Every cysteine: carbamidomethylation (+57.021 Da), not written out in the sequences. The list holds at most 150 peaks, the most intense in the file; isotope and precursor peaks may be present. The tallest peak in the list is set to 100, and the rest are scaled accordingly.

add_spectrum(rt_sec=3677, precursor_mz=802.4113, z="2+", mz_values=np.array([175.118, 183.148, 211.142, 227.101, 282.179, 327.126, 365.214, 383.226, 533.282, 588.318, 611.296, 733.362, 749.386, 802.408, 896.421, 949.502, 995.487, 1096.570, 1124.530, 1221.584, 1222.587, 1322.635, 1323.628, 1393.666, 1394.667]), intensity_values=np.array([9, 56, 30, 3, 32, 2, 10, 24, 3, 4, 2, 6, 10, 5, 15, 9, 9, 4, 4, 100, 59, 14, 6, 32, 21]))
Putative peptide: PIATPEVYAEMLNR
ID confidence: 99%
Mods: none
Formula: C71H114N18O22S
Precursor mass error: +0.3 ppm
Matched intensity: 94%
Bond coverage: 9 of 13
Order not shown by the fragments: P1-I2, A9-E10, M11-N13
Peak assignments: 175.118 y1, 183.148 a2, 211.142 b2, 227.101 PE internal, 282.179 b3, 365.214 b4-H2O, 383.226 b4, 533.282 y4, 611.296 y10++, 733.362 y6, 802.408 precursor++, 896.421 y7, 995.487 y8, 1124.530 y9, 1221.584 y10, 1222.587 y10 isotope, 1322.635 y11, 1323.628 y11 isotope, 1393.666 y12, 1394.667 y12 isotope

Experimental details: Experimental condition: organism: Homo sapiens; material: dental calculus (archaeological); extract: SP3 protein extraction, trypsin digest. Peptides were generated by digestion with trypsin. Acquisition instrument: Q Exactive.